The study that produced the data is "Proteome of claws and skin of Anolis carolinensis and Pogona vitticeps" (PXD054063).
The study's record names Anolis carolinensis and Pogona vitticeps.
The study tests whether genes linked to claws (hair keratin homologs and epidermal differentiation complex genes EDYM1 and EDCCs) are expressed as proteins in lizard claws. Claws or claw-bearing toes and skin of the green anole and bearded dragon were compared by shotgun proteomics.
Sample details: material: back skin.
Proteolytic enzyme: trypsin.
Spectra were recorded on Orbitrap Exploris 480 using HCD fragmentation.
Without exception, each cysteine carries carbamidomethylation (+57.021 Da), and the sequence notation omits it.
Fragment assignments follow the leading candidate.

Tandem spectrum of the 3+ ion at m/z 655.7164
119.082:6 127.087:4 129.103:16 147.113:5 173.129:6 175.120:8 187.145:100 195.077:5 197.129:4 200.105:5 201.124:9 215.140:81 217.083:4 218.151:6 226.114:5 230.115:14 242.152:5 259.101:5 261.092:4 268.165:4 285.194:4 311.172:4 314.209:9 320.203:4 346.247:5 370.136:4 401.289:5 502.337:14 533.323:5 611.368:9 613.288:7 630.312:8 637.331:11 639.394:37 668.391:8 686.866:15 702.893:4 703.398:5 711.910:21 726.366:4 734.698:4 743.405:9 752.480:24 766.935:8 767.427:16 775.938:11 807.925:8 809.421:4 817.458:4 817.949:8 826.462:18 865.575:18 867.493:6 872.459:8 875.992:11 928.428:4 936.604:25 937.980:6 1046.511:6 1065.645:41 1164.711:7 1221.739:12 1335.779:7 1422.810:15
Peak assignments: 175.120 y1, 401.289 y3, 502.337 y4, 639.394 y5, 320.203 y5^2, 752.480 y6, 865.575 y7, 936.604 y8, 1065.645 y9, 533.323 y9^2, 1164.711 y10, 1221.739 y11, 611.368 y11^2, 1335.779 y12, 668.391 y12^2, 1422.810 y13, 711.910 y13^2, 775.938 y14^2, 826.462 y15^2, 875.992 y16^2, 215.140 b2, 314.209 b3, 703.398 y13-17^2, 766.935 y14-18^2, 767.427 y14-17^2, 817.458 y15-18^2, 817.949 y15-17^2, 867.493 y16-17^2, 197.129 b2-18, 187.145 a2, 173.129 int(VT-28), 201.124 int(VT), 230.115 int(TQ)
Top hit: TLVTQSNGVEALIHTILR
Reliability: confident
Mass error: +11.1 ppm; Cleavages seen: 15 of 17; Neutral mass: 1964.127 Da